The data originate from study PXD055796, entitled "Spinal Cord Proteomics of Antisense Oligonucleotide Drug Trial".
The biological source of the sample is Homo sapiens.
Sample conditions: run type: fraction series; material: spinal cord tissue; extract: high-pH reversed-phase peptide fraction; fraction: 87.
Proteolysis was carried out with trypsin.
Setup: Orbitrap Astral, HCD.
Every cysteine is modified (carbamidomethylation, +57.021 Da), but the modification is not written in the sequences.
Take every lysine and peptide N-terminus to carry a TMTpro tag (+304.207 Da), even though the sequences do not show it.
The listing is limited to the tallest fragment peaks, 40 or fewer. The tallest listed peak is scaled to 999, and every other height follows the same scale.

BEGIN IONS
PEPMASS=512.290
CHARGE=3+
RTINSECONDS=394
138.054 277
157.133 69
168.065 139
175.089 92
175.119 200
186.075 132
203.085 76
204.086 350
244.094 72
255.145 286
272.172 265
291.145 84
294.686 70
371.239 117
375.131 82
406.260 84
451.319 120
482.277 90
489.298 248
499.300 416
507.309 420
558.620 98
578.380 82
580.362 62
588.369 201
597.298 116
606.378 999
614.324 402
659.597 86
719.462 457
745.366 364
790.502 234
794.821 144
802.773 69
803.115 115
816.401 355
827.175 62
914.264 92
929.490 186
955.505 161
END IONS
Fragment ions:
* 175.119 = y(1)
* 272.172 = y(2)
* 371.239 = y(3)
* 499.300 = y(4)
* 614.324 = y(5)
* 745.366 = y(6)
* 816.401 = y(7)
* 929.490 = y(8)
* 406.260 = b(1)
* 507.309 = b(2)
* 606.378 = b(3)
* 719.462 = b(4)
* 790.502 = b(5)
* 255.145 = y(2)-NH3
* 482.277 = y(4)-NH3
* 597.298 = y(5)-NH3
* 489.298 = b(2)-H2O
* 588.369 = b(3)-H2O
* 578.380 = a(3)
* 175.089 = AM-CO internal
* 203.085 = AM internal
* 244.094 = DQ internal
* 375.131 = MDQ internal
Assignment: TTVLAMDQVPR
Confidence: confident
Mods: only the fixed ones
Matched intensity: 73%
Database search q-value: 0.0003
From protein: NAD(P) transhydrogenase, mitochondrial (NNT, Q13423)
Stretches of unproven order: none